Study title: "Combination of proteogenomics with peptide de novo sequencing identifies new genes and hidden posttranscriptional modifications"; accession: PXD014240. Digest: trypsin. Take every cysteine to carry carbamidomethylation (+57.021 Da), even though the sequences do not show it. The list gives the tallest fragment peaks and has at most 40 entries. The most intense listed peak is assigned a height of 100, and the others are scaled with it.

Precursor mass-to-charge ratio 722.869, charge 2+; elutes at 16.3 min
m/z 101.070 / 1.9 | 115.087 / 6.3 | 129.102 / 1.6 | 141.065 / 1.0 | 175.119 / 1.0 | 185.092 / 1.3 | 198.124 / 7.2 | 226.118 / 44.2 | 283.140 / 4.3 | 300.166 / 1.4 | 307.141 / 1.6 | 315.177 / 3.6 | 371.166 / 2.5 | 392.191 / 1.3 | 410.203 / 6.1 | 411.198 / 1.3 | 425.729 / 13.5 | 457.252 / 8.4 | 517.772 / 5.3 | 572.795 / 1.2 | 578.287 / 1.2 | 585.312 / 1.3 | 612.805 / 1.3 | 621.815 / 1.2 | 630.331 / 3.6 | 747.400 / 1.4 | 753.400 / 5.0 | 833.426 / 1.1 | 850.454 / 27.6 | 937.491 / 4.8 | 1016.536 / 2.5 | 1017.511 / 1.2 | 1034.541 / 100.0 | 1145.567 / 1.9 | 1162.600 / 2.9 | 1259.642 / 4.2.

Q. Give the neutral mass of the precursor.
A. Neutral mass = 2 × (m/z − 1.00728) = 1443.723 Da.

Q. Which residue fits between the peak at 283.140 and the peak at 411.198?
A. Subtraction gives 128.058, which matches the residue mass of glutamine (Q) (128.059).

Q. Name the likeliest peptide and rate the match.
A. NAPQPSPPAQPGQR
Probability: 99%
Could also be: n/a

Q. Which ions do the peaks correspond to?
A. y1 at 175.119 | y4 at 457.252 | y5 at 585.312 | y7 at 753.400 | y8 at 850.454 | y8^2 at 425.729 | y9 at 937.491 | y10 at 1034.541 | y10^2 at 517.772 | y11 at 1162.600 | y12 at 1259.642 | y12^2 at 630.331 | b3 at 283.140 | b4 at 411.198 | y8-NH3 at 833.426 | y10-H2O at 1016.536 | y10-NH3 at 1017.511 | y11-NH3 at 1145.567 | y11-H2O^2 at 572.795 | y12-NH3^2 at 621.815 | internal PS at 185.092 | internal PQ-CO at 198.124 | internal PQ at 226.118 | internal PQPS at 410.203 | imm Q at 101.070

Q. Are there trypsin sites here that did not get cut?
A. No, none.